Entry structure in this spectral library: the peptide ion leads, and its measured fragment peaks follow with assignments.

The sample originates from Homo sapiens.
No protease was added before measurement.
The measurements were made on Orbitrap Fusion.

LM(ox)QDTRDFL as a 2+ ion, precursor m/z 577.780
(86.096, 0.04)(L/I immonium) (110.071, 0.01) (120.080, 0.02)(F immonium) (129.102, 0.02) (166.085, 0.02)
(169.133, 0.01) (173.481, 0.03) (180.101, 0.08) (197.128, 0.02)(b2-CH4SO) (261.126, 0.02)(b2)
(355.068, 0.05) (356.156, 0.01) (538.262, 0.01) (651.343, 0.10)(y5) (662.402, 0.05)
(748.195, 0.01) (766.368, 0.05)(y6) (840.489, 0.01) (876.397, 0.02) (877.399, 0.04)(y7-NH3)
(894.426, 0.17)(y7) (905.490, 0.02) (906.487, 0.02) (977.466, 0.01)(y8-CH4SO) (995.456, 0.03)(a8)
(1006.424, 0.01)(b8-NH3) (1023.452, 0.06)(b8) (1041.456, 0.05)(y8) (1090.550, 0.05) (1154.269, 0.02)
(1154.547, 1.00)(p)
Probability correct: 0.99